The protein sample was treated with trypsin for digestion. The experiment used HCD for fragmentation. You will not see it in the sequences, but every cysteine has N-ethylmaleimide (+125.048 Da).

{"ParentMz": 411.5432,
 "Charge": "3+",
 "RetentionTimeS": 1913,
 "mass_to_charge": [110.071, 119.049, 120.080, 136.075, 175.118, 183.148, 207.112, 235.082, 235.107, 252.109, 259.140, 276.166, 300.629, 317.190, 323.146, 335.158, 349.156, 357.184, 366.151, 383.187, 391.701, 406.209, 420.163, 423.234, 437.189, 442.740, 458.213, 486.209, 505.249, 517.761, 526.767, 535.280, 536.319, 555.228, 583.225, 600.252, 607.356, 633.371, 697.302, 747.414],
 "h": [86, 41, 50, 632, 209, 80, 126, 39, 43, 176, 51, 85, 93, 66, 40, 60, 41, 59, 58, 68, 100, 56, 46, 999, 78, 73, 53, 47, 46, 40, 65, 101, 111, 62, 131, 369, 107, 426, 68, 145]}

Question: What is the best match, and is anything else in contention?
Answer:
1) YANHNPIFTR: confident, 99%

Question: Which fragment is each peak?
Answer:
- H immonium, 110.071
- F immonium, 120.080
- Y immonium, 136.075
- y1, 175.118
- a2, 207.112
- b2, 235.107
- int NH, 252.109
- y2-NH3, 259.140
- y2, 276.166
- b5^2+, 300.629
- y5^2+, 317.190
- int ANH, 323.146
- int NHN, 366.151
- y3-NH3, 406.209
- y3, 423.234
- int ANHN, 437.189
- y7^2+, 442.740
- a4, 458.213
- b4, 486.209
- y9-NH3^2+, 526.767
- y9^2+, 535.280
- y4, 536.319
- b5-NH3, 583.225
- b5, 600.252
- y5, 633.371
- b6, 697.302
- y6, 747.414